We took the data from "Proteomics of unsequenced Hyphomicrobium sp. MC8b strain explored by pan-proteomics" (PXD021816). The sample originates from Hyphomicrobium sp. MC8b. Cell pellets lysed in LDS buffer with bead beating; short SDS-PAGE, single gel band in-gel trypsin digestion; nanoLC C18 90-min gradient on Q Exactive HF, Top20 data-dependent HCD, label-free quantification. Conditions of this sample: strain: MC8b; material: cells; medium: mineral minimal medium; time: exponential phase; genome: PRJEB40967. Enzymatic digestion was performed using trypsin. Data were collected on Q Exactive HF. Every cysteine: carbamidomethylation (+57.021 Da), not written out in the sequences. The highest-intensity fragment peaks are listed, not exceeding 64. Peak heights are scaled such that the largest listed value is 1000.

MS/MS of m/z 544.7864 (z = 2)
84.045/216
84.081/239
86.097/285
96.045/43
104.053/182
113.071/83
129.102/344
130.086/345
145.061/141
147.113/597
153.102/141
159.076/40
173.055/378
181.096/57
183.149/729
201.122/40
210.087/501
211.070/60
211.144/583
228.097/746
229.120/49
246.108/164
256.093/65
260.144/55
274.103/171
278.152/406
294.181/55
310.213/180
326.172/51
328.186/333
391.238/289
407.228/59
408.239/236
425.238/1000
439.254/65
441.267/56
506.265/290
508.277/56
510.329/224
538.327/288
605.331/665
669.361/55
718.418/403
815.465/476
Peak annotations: 147.11 [y1]; 278.15 [y2]; 391.24 [y3]; 506.27 [y4]; 605.33 [y5]; 718.42 [y6]; 815.47 [y7]; 408.24 [y7^2]; 173.06 [b2]; 274.10 [b3]; 129.10 [y1-H2O]; 130.09 [y1-NH3]; 260.14 [y2-H2O]; 256.09 [b3-H2O]; 145.06 [a2]; 246.11 [a3]; 159.08 [internal-GT]; 183.15 [internal-PL-CO]; 201.12 [internal-DI-CO]; 211.14 [internal-PL]; 229.12 [internal-DI]; 310.21 [internal-PLV]; 328.19 [internal-LVD]; 425.24 [internal-PLVD]; 441.27 [internal-LVDI]; 669.36 [internal-PLVDIM]; 84.08 [immonium K-NH3]; 86.10 [immonium L/I]; 104.05 [immonium M]
Top hit: DGTPLVDIMK
How sure: near certain, 99%
Modifications: none | Elemental formula: C47H81N11O16S | Calculated mass: 1087.5583 Da | Bond coverage: 8 of 9 | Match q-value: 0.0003 | Measured neutral mass: 1087.558 Da | Order not shown by the fragments: D1-G2